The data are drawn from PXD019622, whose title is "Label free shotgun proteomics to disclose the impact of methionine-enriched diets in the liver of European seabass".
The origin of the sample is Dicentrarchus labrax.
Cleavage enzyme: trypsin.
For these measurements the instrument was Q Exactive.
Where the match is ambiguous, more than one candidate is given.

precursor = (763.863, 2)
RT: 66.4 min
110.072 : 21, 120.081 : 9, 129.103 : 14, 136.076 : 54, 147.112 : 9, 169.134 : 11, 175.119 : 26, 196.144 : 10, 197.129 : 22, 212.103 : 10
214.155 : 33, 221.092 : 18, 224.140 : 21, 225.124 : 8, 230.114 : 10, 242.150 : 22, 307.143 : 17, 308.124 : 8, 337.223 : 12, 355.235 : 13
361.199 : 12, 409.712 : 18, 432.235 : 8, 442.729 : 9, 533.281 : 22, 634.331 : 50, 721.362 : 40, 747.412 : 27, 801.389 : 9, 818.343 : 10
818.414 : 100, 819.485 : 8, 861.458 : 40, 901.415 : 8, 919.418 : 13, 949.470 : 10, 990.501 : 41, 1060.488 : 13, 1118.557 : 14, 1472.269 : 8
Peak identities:
175.119  y1 +R
361.199  y2 +W
432.235  y3 +A
533.281  y4 +T
634.331  y5 +T
747.412  y6 +L
861.458  y7 +N
990.501  y8 +E
1118.557  y9 +Q
221.092  b2 +YG
308.124  b3 +S
136.076  imm(Y)
Candidates, best first:
1. YGSTQENLTTAWR: confident, 99%
Mods: none
Share of listed intensity explained: 40%
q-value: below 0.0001
Protein: Alpha-N-acetylglucosaminidase (naglu, A0A8C4HXA3)
Residues: 492-504
Measured neutral mass: 1525.711 Da